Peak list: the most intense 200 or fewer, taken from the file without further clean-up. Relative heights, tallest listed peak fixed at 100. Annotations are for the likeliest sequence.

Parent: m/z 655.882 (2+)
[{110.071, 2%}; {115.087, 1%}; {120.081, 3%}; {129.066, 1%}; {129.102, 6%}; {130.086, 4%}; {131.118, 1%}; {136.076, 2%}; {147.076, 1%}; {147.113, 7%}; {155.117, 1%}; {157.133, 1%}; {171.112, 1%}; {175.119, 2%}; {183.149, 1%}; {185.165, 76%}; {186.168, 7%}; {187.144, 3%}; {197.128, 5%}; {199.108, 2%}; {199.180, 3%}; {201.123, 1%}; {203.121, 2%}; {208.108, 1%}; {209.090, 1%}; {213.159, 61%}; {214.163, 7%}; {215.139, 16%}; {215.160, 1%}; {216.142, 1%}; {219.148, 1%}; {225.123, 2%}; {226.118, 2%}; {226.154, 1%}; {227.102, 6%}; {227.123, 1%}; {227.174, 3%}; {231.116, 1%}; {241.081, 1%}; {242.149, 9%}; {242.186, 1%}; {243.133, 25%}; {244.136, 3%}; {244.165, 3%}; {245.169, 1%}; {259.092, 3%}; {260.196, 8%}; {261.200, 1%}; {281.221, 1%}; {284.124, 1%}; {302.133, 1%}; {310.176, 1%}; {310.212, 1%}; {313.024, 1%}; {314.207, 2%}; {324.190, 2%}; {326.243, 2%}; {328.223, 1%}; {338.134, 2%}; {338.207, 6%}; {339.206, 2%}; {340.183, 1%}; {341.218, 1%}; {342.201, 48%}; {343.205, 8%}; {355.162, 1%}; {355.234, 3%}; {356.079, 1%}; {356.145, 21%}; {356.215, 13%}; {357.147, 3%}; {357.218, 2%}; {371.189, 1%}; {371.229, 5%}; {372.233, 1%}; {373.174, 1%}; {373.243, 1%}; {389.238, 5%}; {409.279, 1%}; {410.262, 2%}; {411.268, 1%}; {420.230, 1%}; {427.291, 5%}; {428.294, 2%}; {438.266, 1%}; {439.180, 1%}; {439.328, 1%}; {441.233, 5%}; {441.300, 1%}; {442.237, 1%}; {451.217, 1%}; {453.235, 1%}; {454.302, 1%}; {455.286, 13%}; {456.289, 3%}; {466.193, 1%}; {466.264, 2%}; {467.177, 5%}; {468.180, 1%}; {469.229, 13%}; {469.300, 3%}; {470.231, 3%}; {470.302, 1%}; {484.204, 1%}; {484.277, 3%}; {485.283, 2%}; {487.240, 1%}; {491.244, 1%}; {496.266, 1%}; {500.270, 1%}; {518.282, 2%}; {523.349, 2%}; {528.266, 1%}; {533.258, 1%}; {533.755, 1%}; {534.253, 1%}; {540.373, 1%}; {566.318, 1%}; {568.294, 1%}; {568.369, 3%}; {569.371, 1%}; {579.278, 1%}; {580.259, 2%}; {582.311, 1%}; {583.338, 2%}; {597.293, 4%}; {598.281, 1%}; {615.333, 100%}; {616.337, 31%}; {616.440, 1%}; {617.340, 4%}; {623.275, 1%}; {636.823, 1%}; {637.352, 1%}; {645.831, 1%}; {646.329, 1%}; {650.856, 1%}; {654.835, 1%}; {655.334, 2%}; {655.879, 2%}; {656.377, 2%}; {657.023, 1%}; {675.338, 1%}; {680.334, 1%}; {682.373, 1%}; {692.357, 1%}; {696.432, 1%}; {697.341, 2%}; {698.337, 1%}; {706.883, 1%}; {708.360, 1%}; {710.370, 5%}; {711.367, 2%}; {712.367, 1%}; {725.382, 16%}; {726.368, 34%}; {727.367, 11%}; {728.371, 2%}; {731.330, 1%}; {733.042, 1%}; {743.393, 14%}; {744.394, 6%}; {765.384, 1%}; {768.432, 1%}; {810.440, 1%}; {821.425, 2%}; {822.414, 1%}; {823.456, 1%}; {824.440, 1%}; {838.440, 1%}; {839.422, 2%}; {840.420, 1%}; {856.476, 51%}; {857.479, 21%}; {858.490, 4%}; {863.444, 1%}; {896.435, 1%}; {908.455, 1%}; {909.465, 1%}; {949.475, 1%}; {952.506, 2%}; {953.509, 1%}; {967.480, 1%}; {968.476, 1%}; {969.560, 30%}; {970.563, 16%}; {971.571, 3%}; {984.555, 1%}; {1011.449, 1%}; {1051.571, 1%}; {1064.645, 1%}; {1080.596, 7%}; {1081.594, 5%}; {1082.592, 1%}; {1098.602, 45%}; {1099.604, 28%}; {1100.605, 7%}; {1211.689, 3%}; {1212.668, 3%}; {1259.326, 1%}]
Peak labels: 147.113 (y1+), 260.196 (y2+), 389.238 (y3+), 518.282 (y4+), 615.333 (y5+), 743.393 (y6+), 856.476 (y7+), 969.560 (y8+), 1098.602 (y9+), 1211.689 (y10+), 213.159 (b2+), 342.201 (b3+), 455.286 (b4+), 568.369 (b5+), 696.432 (b6+), 1051.571 (b9+), 129.102 (y1-H2O+), 130.086 (y1-NH3+), 242.186 (y2-H2O+), 371.229 (y3-H2O+), 500.270 (y4-H2O+), 725.382 (y6-H2O+), 726.368 (y6-NH3+), 420.230 (y7-NH3++), 1080.596 (y9-H2O+), 324.190 (b3-H2O+), 185.165 (a2+), 314.207 (a3+), 427.291 (a4+), 540.373 (a5+), 655.879 (parent++), 199.108 (internal PE-CO), 199.180 (internal IL-CO), 209.090 (internal PE-H2O), 215.139 (internal LE-CO), 225.123 (internal LE-H2O), 226.118 (internal QP), 227.102 (internal PE), 227.174 (internal IL), 241.081 (internal EE-H2O), 242.149 (internal LQ), 243.133 (internal LE), 259.092 (internal EE), 338.134 (internal PEE-H2O), 338.207 (internal LEI-H2O), 355.162 (internal QPE), 355.234 (internal ILQ), 356.145 (internal PEE), 356.215 (internal LEI), 469.229 (internal PEEI), 469.300 (internal LEIL), 484.204 (internal QPEE), 484.277 (internal EILQ), 186.168 (a2+ 13C), 214.163 (b2+ 13C), 216.142 (internal LE-CO 13C), 227.123 (internal QP 13C), 244.136 (internal LE 13C), 261.200 (y2+ 13C), 343.205 (b3+ 13C), 357.147 (internal PEE 13C), 357.218 (internal LEI 13C), 372.233 (y3-H2O+ 13C), 428.294 (a4+ 13C), 456.289 (b4+ 13C), 470.231 (internal PEEI 13C), 470.302 (internal LEIL 13C), 485.283 (internal EILQ 13C), 569.371 (b5+ 13C), 616.337 (y5+ 13C), 617.340 (y5+ 13C2), 656.377 (parent++ 13C), 727.367 (y6-NH3+ 13C), 728.371 (y6-NH3+ 13C2), 744.394 (y6+ 13C), 857.479 (y7+ 13C), 858.490 (y7+ 13C2), 970.563 (y8+ 13C), 971.571 (y8+ 13C2), 1081.594 (y9-H2O+ 13C), 1082.592 (y9-H2O+ 13C2), 1099.604 (y9+ 13C), 1100.605 (y9+ 13C2)
Proposed sequence: VLEILQPEEIK
Est. probability: 0.99
Chemical formula: C60H103N13O19
Source protein: Ephexin-1 (NGEF, Q8N5V2)
Organism: Homo sapiens
Observed mass: 1309.749 Da

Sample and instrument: Species of origin: Homo sapiens. Dissociation method: HCD.